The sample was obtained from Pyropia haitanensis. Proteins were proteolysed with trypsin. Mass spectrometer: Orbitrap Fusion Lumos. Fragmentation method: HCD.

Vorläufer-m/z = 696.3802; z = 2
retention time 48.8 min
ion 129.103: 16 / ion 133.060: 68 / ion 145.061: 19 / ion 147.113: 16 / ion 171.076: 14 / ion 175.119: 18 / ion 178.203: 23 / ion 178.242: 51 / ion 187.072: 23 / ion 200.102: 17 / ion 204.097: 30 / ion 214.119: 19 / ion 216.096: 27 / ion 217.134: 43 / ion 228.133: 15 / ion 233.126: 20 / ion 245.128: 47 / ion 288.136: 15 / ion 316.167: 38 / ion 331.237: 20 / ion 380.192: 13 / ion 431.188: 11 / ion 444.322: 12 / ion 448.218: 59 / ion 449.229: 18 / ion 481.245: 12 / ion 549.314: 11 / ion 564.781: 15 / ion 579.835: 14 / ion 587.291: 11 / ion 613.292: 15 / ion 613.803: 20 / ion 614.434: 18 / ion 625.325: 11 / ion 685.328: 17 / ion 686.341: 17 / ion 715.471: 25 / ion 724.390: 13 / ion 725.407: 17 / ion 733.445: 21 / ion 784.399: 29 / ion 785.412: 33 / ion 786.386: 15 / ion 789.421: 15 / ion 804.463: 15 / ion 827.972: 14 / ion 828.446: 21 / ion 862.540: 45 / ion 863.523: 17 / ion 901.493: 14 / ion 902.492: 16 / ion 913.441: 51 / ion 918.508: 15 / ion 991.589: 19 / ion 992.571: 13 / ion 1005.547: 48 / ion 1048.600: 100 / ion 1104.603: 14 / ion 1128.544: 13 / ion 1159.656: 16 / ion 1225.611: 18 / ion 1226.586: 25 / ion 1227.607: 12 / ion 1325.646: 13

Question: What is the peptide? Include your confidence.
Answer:
1. SGAQGEFTGLLAIK [confident, 99%]

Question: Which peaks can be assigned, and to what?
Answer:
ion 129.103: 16 [y1-H2O] / ion 133.060: 68 [unassigned] / ion 145.061: 19 [b2] / ion 147.113: 16 [y1] / ion 171.076: 14 [unassigned] / ion 175.119: 18 [unassigned] / ion 178.203: 23 [unassigned] / ion 178.242: 51 [unassigned] / ion 187.072: 23 [unassigned] / ion 200.102: 17 [unassigned] / ion 204.097: 30 [unassigned] / ion 214.119: 19 [unassigned] / ion 216.096: 27 [b3] / ion 217.134: 43 [unassigned] / ion 228.133: 15 [unassigned] / ion 233.126: 20 [unassigned] / ion 245.128: 47 [unassigned] / ion 288.136: 15 [unassigned] / ion 316.167: 38 [unassigned] / ion 331.237: 20 [y3] / ion 380.192: 13 [unassigned] / ion 431.188: 11 [unassigned] / ion 444.322: 12 [y4] / ion 448.218: 59 [unassigned] / ion 449.229: 18 [unassigned] / ion 481.245: 12 [unassigned] / ion 549.314: 11 [unassigned] / ion 564.781: 15 [unassigned] / ion 579.835: 14 [y11-H2O^2] / ion 587.291: 11 [unassigned] / ion 613.292: 15 [unassigned] / ion 613.803: 20 [unassigned] / ion 614.434: 18 [y6] / ion 625.325: 11 [unassigned] / ion 685.328: 17 [unassigned] / ion 686.341: 17 [unassigned] / ion 715.471: 25 [y7] / ion 724.390: 13 [unassigned] / ion 725.407: 17 [unassigned] / ion 733.445: 21 [unassigned] / ion 784.399: 29 [unassigned] / ion 785.412: 33 [unassigned] / ion 786.386: 15 [unassigned] / ion 789.421: 15 [unassigned] / ion 804.463: 15 [unassigned] / ion 827.972: 14 [unassigned] / ion 828.446: 21 [unassigned] / ion 862.540: 45 [y8] / ion 863.523: 17 [unassigned] / ion 901.493: 14 [unassigned] / ion 902.492: 16 [unassigned] / ion 913.441: 51 [unassigned] / ion 918.508: 15 [unassigned] / ion 991.589: 19 [y9] / ion 992.571: 13 [unassigned] / ion 1005.547: 48 [unassigned] / ion 1048.600: 100 [y10] / ion 1104.603: 14 [unassigned] / ion 1128.544: 13 [unassigned] / ion 1159.656: 16 [y11-NH3] / ion 1225.611: 18 [unassigned] / ion 1226.586: 25 [unassigned] / ion 1227.607: 12 [unassigned] / ion 1325.646: 13 [unassigned]

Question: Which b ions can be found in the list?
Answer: b2 and b3.

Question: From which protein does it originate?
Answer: Uncharacterized protein (I4F81_010392, A0ACC3CCR9, Pyropia yezoensis), residues 606 to 619.

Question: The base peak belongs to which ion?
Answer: The ion at m/z 1048.600 is y10, corresponding to the last 10 residues (GEFTGLLAIK), charge 1+.